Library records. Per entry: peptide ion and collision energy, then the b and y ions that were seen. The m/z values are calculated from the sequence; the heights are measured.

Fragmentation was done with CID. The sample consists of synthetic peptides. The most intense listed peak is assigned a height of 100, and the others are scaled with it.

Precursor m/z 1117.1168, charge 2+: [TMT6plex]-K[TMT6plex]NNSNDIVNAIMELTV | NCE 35
587.428;2 <b1>
672.388;9 <b8++>
701.471;1 <b2>
729.409;18 <b9++>
764.928;47 <b10++>
815.514;2 <b3>
821.470;44 <b11++>
886.990;19 <b12++>
902.546;2 <b4>
951.511;100 <b13++>
989.534;1 <y9>
1008.053;31 <b14++>
1016.589;3 <b5>
1058.577;29 <b15++>
1102.618;1 <y10>
1131.616;9 <b6>
1244.700;5 <b7>
1331.688;1 <y12>
1343.768;10 <b8>
1457.811;3 <b9>
1528.848;4 <b10>
1641.932;5 <b11>

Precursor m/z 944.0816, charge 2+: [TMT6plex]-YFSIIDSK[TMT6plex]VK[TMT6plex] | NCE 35
376.276;45 <y1>
393.234;9 <b1>
475.344;16 <y2>
517.834;5 <y5++>
540.302;11 <b2>
574.376;5 <y6++>
627.334;20 <b3>
630.918;9 <y7++>
674.434;2 <y8++>
706.913;9 <b8++>
740.418;20 <b4>
747.968;11 <y9++>
756.447;16 <b9++>
832.602;7 <y3>
853.502;25 <b5>
919.634;100 <y4>
968.529;82 <b6>
1034.661;25 <y5>
1147.745;25 <y6>
1260.829;5 <y7>
1347.861;23 <y8>
1412.819;16 <b8>
1494.930;16 <y9>
1511.887;25 <b9>

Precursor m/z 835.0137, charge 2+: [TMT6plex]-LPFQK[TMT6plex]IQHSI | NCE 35
343.254;42 <b1>
356.193;7 <y3>
440.307;2 <b2>
484.251;2 <y4>
536.850;9 <b5++>
541.830;2 <y7++>
587.375;6 <b3>
593.392;14 <b6++>
597.336;4 <y5>
657.421;44 <b7++>
663.890;57 <y9++>
715.434;8 <b4>
725.950;100 <b8++>
769.466;69 <b9++>
954.593;9 <y6>
1072.692;8 <b5>
1082.652;4 <y7>
1185.776;15 <b6>
1229.720;3 <y8>
1313.835;16 <b7>
1326.773;82 <y9>

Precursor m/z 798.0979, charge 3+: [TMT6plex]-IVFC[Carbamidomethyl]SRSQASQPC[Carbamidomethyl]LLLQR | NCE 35
303.178;1 <y2>
343.254;20 <b1>
416.262;6 <y3>
442.323;18 <b2>
450.260;6 <y7++>
496.781;6 <b6++>
514.289;3 <y8++>
529.346;7 <y4>
540.297;3 <b7++>
557.805;1 <y9++>
589.391;14 <b3>
593.324;1 <y10++>
604.326;8 <b8++>
639.845;8 <b9++>
642.430;8 <y5>
657.353;4 <y11++>
683.361;15 <b10++>
700.869;3 <y12++>
747.390;68 <b11++>
749.422;18 <b4>
778.920;6 <y13++>
802.460;6 <y6>
822.436;10 <y14++>
836.454;7 <b5>
875.932;38 <b13++>
899.513;62 <y7>
902.451;15 <y15++>
932.474;44 <b14++>
975.985;46 <y16++>
989.016;51 <b15++>
992.555;1 <b6>
1025.520;100 <y17++>
1027.572;11 <y8>
1045.558;21 <b16++>
1079.587;1 <b7>
1109.587;35 <b17++>
1114.604;13 <y9>
1185.641;8 <y10>
1207.646;1 <b8>
1278.683;3 <b9>
1313.699;3 <y11>
1365.715;3 <b10>
1400.731;7 <y12>
1493.773;6 <b11>

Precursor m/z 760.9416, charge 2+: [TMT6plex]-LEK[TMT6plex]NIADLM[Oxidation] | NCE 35
343.254;2 <b1>
472.297;6 <b2>
528.845;7 <b5++>
564.363;10 <b6++>
621.877;100 <b7++>
678.419;49 <b8++>
829.555;1 <b3>
943.598;1 <b4>
1049.586;2 <y7>
1056.682;2 <b5>
1127.719;2 <b6>
1178.629;2 <y8>
1242.746;2 <b7>
1355.830;1 <b8>

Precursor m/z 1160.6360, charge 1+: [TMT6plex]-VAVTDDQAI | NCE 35
329.239;3 <b1>
400.276;13 <b2>
499.344;20 <b3>
600.392;10 <b4>
715.419;55 <b5>
830.446;100 <b6>
832.405;2 <y8>
958.504;56 <b7>
1029.541;83 <b8>

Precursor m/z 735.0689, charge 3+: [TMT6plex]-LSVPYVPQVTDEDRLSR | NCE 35
262.151;5 <y2>
266.172;40 <y4++>
323.685;14 <y5++>
343.254;17 <b1>
375.235;10 <y3>
388.206;45 <y6++>
430.286;29 <b2>
445.720;3 <y7++>
496.244;5 <y8++>
529.355;57 <b3>
531.336;12 <y4>
545.778;5 <y9++>
609.807;3 <y10++>
626.407;10 <b4>
646.363;5 <y5>
658.334;45 <y11++>
707.868;17 <y12++>
775.406;7 <y6>
789.471;52 <b5>
837.926;100 <y14++>
887.460;19 <y15++>
888.539;76 <b6>
890.433;10 <y7>
914.986;12 <b14++>
930.976;78 <y16++>
971.528;3 <b15++>
991.480;9 <y8>
1015.044;47 <b16++>
1090.549;3 <y9>
1113.651;3 <b8>
1212.719;2 <b9>
1313.767;5 <b10>
1315.660;12 <y11>
1428.794;16 <b11>
1557.836;5 <b12>
1672.863;16 <b13>
1674.845;3 <y14>

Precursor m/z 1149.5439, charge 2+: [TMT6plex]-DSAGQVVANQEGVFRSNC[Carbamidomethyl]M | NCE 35
345.197;27 <b1>
432.229;14 <b2>
503.266;16 <b3>
560.288;12 <b4>
667.265;11 <y5>
688.346;96 <b5>
756.340;2 <y13++>
787.415;92 <b6>
805.874;1 <y14++>
814.333;28 <y6>
869.904;6 <y15++>
886.483;81 <b7>
894.466;31 <b15++>
913.402;12 <y7>
937.982;8 <b16++>
957.520;36 <b8>
970.423;93 <y8>
977.449;1 <y18++>
995.003;41 <b17++>
1071.563;33 <b9>
1075.018;71 <b18++>
1099.466;24 <y9>
1199.622;29 <b10>
1227.525;18 <y10>
1328.664;50 <b11>
1341.567;47 <y11>
1385.686;12 <b12>
1412.604;100 <y12>
1484.754;24 <b13>
1511.673;71 <y13>
1610.741;34 <y14>
1631.823;13 <b14>
1738.800;4 <y15>
1787.924;2 <b15>
1795.821;22 <y16>
1866.859;11 <y17>
1953.891;50 <y18>

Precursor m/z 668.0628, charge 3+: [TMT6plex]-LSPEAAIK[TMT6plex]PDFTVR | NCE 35
343.254;9 <b1>
430.286;12 <b2>
522.303;56 <y4>
546.324;6 <y7++>
602.866;6 <y8++>
634.903;53 <b8++>
637.330;1 <y5>
638.385;5 <y9++>
656.382;12 <b4>
673.903;4 <y10++>
683.429;1 <b9++>
727.419;5 <b5>
734.383;18 <y6>
738.425;1 <y11++>
740.942;100 <b10++>
786.951;25 <y12++>
798.456;7 <b6>
814.477;3 <b11++>
830.467;24 <y13++>
865.000;6 <b12++>
911.540;5 <b7>
914.535;16 <b13++>
1091.641;4 <y7>

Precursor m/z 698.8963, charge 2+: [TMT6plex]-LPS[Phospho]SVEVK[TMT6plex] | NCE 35
343.254;100 <b1>
376.276;26 <y1>
440.307;2 <b2>
475.344;29 <y2>
479.246;5 <y6++>
527.773;10 <y7++>
604.387;36 <y3>
607.305;5 <b3>
703.455;4 <y4>
790.487;63 <y5>
793.406;10 <b5>
922.448;14 <b6>
957.486;12 <y6>
1021.517;14 <b7>
1054.538;53 <y7>

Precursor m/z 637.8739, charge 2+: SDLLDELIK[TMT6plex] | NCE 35
316.150;6 <b3>
376.276;100 <y1>
429.234;5 <b4>
480.302;2 <y6++>
489.360;68 <y2>
536.844;9 <y7++>
544.261;8 <b5>
594.358;1 <y8++>
602.444;21 <y3>
673.304;14 <b6>
731.486;9 <y4>
786.388;53 <b7>
846.513;14 <y5>
899.472;70 <b8>
959.597;4 <y6>

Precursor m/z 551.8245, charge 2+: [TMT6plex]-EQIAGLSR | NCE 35
175.119;21 <y1>
262.151;6 <y2>
359.213;51 <b1>
375.235;3 <y3>
432.257;17 <y4>
487.271;55 <b2>
503.294;36 <y5>
600.355;53 <b3>
616.378;27 <y6>
671.393;62 <b4>
728.414;100 <b5>
744.436;65 <y7>
841.498;81 <b6>
928.530;56 <b7>

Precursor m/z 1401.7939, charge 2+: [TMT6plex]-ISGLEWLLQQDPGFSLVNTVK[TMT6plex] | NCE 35
430.286;1 <b2>
475.344;2 <y2>
487.308;1 <b3>
576.392;2 <y3>
600.392;5 <b4>
690.435;8 <y4>
729.434;13 <b5>
789.503;5 <y5>
887.999;3 <y14++>
902.587;2 <y6>
915.514;11 <b6>
989.619;7 <y7>
1028.598;19 <b7>
1136.688;3 <y8>
1141.682;18 <b8>
1158.644;2 <y18++>
1193.709;3 <y9>
1230.670;2 <y20++>
1269.740;15 <b9>
1290.762;100 <y10>
1512.826;77 <b11>
1533.847;8 <y12>
1661.906;7 <y13>
1666.900;1 <b13>
1774.990;6 <y14>
1813.969;2 <b14>
1888.074;4 <y15>

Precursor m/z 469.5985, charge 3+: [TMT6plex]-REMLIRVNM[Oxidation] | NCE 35
258.161;50 <b2++>
436.765;100 <b5++>
621.371;50 <b8++>